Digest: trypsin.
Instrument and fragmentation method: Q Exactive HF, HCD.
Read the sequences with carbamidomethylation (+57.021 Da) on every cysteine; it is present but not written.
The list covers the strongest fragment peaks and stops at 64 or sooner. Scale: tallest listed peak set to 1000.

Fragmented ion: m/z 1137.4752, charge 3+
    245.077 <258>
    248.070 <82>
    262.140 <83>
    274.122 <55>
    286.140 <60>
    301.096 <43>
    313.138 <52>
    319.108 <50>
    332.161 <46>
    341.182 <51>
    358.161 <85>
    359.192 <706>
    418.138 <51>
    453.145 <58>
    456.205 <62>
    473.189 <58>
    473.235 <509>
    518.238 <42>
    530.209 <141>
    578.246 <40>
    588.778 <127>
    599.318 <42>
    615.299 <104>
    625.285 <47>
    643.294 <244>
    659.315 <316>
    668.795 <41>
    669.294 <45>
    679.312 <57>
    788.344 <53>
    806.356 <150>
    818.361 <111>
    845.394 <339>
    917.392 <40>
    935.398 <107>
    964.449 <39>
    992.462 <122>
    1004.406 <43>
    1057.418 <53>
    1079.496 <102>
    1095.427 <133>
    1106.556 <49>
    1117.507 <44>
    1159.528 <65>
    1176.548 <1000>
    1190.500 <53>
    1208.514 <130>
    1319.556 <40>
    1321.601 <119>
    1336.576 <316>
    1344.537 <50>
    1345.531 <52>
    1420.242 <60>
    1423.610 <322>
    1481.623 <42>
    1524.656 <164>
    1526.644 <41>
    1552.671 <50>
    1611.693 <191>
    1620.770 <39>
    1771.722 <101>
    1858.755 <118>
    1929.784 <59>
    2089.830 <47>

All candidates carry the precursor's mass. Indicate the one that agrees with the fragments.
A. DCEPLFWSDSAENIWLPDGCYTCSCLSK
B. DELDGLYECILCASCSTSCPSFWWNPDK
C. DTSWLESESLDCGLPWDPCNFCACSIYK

The answer is B. b and y ions matched: 0 for A, 30 for B and 0 for C.

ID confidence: confident, 99%
Peak assignments: 245.077: b2 | 248.070: SC internal | 262.140: y2 | 274.122: CI internal | 286.140: LDG internal | 301.096: CAS-H2O internal | 319.108: CAS internal | 332.161: PSF internal | 341.182: y3-H2O | 358.161: b3 | 359.192: y3 | 453.145: YEC internal | 456.205: y4-NH3 | 473.189: b4 | 473.235: y4 | 518.238: PSFW internal | 530.209: b5 | 588.778: y9++ | 615.299: a6 | 625.285: b6-H2O | 643.294: b6 | 659.315: y5 | 668.795: y10++ | 669.294: y10++ iso1 | 788.344: b7-H2O | 806.356: b7 | 818.361: PSFWWN internal | 845.394: y6 | 917.392: b8-H2O | 935.398: b8 | 992.462: y7 | 1079.496: y8 | 1095.427: b9 | 1159.528: y9-NH3 | 1176.548: y9 | 1190.500: b10-H2O | 1208.514: b10 | 1319.556: y10-NH3 | 1321.601: b11 | 1336.576: y10 | 1423.610: y11 | 1481.623: b12 | 1524.656: y12 | 1552.671: b13 | 1611.693: y13 | 1771.722: y14 | 1858.755: y15 | 1929.784: y16 | 2089.830: y17